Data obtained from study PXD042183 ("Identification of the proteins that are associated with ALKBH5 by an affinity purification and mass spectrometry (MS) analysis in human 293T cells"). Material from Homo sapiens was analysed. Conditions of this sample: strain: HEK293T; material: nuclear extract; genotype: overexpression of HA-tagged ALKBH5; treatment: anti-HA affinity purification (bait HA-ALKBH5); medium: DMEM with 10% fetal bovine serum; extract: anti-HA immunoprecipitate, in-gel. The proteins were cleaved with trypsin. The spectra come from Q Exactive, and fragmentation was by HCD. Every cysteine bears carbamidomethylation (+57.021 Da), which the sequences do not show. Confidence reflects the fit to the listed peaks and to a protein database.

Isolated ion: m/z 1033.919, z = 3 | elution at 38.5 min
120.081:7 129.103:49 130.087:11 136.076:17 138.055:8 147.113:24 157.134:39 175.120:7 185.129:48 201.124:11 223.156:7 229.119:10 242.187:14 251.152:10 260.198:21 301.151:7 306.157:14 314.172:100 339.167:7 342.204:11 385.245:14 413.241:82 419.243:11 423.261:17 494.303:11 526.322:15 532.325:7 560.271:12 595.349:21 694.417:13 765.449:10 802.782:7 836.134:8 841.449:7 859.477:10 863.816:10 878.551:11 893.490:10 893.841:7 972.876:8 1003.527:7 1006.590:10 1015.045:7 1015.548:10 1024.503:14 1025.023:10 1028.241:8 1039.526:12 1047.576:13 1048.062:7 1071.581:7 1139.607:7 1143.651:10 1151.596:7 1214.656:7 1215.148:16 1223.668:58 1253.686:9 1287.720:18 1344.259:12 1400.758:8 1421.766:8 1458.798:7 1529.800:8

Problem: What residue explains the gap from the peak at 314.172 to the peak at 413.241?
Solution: The spacing of 99.069 matches valine (V), whose residue mass is 99.068.

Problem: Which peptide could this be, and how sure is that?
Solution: ALEVIKPAHILQEKEEQHQLAVTAYLK
Posterior probability: 0.99

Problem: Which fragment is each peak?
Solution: 129.103 = y1-H2O, 130.087 = y1-NH3, 136.076 = Y immonium, 147.113 = y1, 157.134 = a2, 185.129 = b2, 201.124 = internal-VT, 223.156 = internal-HI-CO, 229.119 = internal-EV, 242.187 = y2-H2O, 251.152 = internal-HI, 260.198 = y2, 306.157 = internal-PAH, 314.172 = b3, 342.204 = internal-LEV, 385.245 = a4, 413.241 = b4, 419.243 = internal-PAHI, 423.261 = y3, 494.303 = y4, 526.322 = b5, 532.325 = internal-PAHIL, 595.349 = y5, 694.417 = y6, 765.449 = y7, 878.551 = y8, 1006.590 = y9, 1028.241 = precursor-NH3^3+, 1047.576 = b18^2+, 1139.607 = y19^2+, 1143.651 = y10, 1214.656 = y21-H2O^2+, 1215.148 = y21-NH3^2+, 1223.668 = y21^2+, 1253.686 = y11-H2O, 1287.720 = y22^2+, 1344.259 = y23^2+, 1400.758 = y12, 1529.800 = y13

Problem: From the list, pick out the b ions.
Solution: b2, b3, b4, b5 and b18.

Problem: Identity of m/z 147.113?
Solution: The peak at m/z 147.113 is y1: the last residue (K), charge 1+.

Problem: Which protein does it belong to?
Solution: Eukaryotic translation initiation factor 3 subunit A (EIF3A, Q14152), residues 533 to 559.

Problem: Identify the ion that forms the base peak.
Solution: You are looking at b3 at m/z 314.172, which corresponds to the first 3 residues (ALE), charge 1+.